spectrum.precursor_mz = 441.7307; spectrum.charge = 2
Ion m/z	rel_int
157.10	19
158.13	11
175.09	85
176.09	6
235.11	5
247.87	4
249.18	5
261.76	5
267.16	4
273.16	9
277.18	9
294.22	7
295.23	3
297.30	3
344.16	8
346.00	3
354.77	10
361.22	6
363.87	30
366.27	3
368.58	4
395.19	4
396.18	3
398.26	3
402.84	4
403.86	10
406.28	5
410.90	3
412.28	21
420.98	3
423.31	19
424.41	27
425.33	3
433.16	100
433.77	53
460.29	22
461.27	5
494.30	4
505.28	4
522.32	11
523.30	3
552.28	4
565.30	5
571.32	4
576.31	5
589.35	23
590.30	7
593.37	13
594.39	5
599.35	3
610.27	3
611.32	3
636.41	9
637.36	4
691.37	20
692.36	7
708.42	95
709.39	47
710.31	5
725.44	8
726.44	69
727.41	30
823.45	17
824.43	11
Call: RHEVADR
ID confidence: almost certain, 99%
Mods: none
Calculated mass: 881.4468 Da
Bonds covered: 6 of 6
Neutral mass: 881.447 Da
Stretches of unproven order: none
Peak labels: 157.10 y(1)-H2O, 175.09 y(1), 273.16 y(2)-NH3, 277.18 b(2)-NH3, 294.22 b(2), 344.16 y(3)-NH3, 354.77 b(6)^2 or y(6)-H2O^2, 361.22 y(3), 363.87 y(6)^2, 395.19 a(3), 406.28 b(3)-NH3, 423.31 b(3), 433.16 prec-H2O^2, 460.29 y(4), 461.27 y(4) 13C, 494.30 a(4), 505.28 b(4)-NH3, 522.32 b(4), 523.30 b(4) 13C, 571.32 y(5)-H2O, 576.31 b(5)-NH3, 589.35 y(5), 590.30 y(5) 13C, 593.37 b(5), 594.39 b(5) 13C, 691.37 b(6)-NH3, 692.36 b(6)-NH3 13C, 708.42 b(6), 709.39 b(6) 13C, 726.44 y(6), 727.41 y(6) 13C

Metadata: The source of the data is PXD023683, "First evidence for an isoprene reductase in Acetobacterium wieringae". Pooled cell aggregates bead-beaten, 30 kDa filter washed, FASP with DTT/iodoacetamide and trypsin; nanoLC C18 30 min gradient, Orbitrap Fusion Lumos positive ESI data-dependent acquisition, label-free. The sample: organism: enrichment culture (Acetobacterium wieringae and Comamonas sp.); material: cells; medium: H2/bicarbonate minimal medium; treatment: no isoprene; time: 10 days. The protease here was trypsin. Instrument and fragmentation method: Orbitrap Fusion Lumos, HCD. The fragment scans are low resolution (about ±0.5 m/z).